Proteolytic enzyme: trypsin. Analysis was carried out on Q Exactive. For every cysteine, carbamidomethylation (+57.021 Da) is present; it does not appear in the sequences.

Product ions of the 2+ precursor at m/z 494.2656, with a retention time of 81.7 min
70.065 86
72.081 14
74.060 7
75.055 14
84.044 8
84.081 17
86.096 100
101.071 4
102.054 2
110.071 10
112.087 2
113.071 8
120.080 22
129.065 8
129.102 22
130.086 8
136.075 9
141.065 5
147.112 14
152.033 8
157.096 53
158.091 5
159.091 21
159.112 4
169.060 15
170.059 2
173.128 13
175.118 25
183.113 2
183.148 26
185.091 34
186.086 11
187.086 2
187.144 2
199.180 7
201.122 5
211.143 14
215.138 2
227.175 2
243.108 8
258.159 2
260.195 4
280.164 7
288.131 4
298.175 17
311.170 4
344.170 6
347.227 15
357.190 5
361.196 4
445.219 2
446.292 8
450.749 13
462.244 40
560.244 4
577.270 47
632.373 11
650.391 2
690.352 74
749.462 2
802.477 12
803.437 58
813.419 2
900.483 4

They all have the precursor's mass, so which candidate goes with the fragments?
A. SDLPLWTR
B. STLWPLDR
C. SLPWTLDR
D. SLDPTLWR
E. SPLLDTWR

E; SPLLDTWR. In terms of matched b and y ions, the counts are 5 for A, 4 for B, 7 for C, 6 for D and 10 for E.

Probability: 99%
What each peak is: y1 at 175.12; y2 at 361.20; y3 at 462.24; y4 at 577.27; y5 at 690.35; y6 at 803.44; y7 at 900.48; y7++ at 450.75; b2 at 185.09; b3 at 298.18; y1-NH3 at 158.09; y2-NH3 at 344.17; y3-NH3 at 445.22; y4-NH3 at 560.24; b3-H2O at 280.16; a2 at 157.10; internal PL-CO at 183.15; internal LL-CO at 199.18; internal PL at 211.14; internal LL at 227.18; internal TW at 288.13; imm P at 70.07; imm T at 74.06; imm L/I at 86.10; imm R-NH3 at 112.09; imm W at 159.09